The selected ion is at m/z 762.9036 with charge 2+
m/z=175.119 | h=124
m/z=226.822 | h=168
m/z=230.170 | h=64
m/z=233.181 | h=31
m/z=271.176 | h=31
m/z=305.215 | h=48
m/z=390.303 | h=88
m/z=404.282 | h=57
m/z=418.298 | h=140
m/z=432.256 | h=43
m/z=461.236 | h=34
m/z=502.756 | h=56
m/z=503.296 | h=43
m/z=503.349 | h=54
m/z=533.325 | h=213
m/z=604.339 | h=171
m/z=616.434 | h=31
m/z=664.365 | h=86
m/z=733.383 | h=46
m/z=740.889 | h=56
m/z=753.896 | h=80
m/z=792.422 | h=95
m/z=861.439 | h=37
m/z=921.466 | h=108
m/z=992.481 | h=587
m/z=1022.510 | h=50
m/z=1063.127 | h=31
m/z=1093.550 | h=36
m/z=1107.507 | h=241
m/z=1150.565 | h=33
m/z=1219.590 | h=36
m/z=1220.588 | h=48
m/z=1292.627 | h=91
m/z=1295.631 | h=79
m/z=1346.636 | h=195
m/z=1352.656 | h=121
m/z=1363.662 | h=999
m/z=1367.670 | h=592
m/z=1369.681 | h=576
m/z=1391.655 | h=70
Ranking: {"(tmtpro)-IDMQETAGSLR": "99%"}
Mods: a TMTpro tag on the N-terminus | Elemental formula: C57[13C]7H110N16[15N]2O22S | Calculated mass: 1523.7938 Da | Mass error: -0.8 ppm | Intensity explained: 42% | Bonds covered: 9 of 10
Peaks accounted for: 175.119 = y1, 271.176 = y2-NH3, 305.215 = cleaved tag, 390.303 = a1, 418.298 = b1, 432.256 = y4, 503.296 = y5, 533.325 = b2, 604.339 = y6, 664.365 = b3, 733.383 = y7, 753.896 = precursor-H2O²⁺, 792.422 = b4, 861.439 = y8, 921.466 = b5, 992.481 = y9, 1022.510 = b6, 1093.550 = b7, 1107.507 = y10, 1150.565 = b8, 1219.590 = b9-H2O, 1220.588 = b9-H2O M+1

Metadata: Proteolysis was carried out with trypsin. The instrument was Orbitrap Fusion Lumos.